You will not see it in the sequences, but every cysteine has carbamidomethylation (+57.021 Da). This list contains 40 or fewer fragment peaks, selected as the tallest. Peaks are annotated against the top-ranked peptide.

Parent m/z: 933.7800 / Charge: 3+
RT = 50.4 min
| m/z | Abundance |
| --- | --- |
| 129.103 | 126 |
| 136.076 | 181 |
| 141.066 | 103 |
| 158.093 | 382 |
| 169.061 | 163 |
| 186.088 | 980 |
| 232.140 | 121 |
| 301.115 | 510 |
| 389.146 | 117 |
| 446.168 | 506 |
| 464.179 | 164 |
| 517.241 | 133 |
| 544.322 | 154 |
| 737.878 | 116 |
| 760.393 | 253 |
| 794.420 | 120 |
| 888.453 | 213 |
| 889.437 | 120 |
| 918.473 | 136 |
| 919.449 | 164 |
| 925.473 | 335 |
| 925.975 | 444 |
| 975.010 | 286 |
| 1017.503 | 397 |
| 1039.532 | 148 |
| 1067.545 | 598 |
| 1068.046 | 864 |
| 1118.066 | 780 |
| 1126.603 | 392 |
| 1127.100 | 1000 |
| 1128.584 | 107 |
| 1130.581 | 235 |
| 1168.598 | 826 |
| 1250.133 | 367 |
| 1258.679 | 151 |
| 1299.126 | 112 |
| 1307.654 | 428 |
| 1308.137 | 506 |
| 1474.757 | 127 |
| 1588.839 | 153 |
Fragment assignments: 232.140 -> y2, 544.322 -> y5, 760.393 -> y7, 888.453 -> y8, 1017.503 -> y9, 1130.581 -> y10, 1258.679 -> y11, 1474.757 -> y13, 737.878 -> y13^2+, 794.420 -> y14^2+, 925.473 -> y16^2+, 975.010 -> y17^2+, 1067.545 -> y19^2+, 1118.066 -> y20^2+, 1168.598 -> y21^2+, 1250.133 -> y22^2+, 1307.654 -> y23^2+, 186.088 -> b2, 301.115 -> b3, 464.179 -> b4, 1299.126 -> y23-17^2+, 169.061 -> b2-17, 446.168 -> b4-18, 158.093 -> a2, 136.076 -> Imm-Y, 925.975 -> y16^2+ iso1, 1068.046 -> y19^2+ iso1
Sequences that fit:
- NADYTTGQVFDLSEKLEQSEAQLGR 99%
Mods: none
Calculated mass: 2798.3359 Da
Explained intensity: 75%
Source protein: COP9 signalosome complex subunit 5 (COPS5, Q92905)
Position in protein: 258-282
Observed mass: 2798.318 Da
Order not fixed by the main ion series: N1-A2, G7-Q8, F10-D11, S13-E14, S19-E20, A21-L23, G24-R25

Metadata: The sample is from Homo sapiens. The technique used to fragment the peptides was HCD.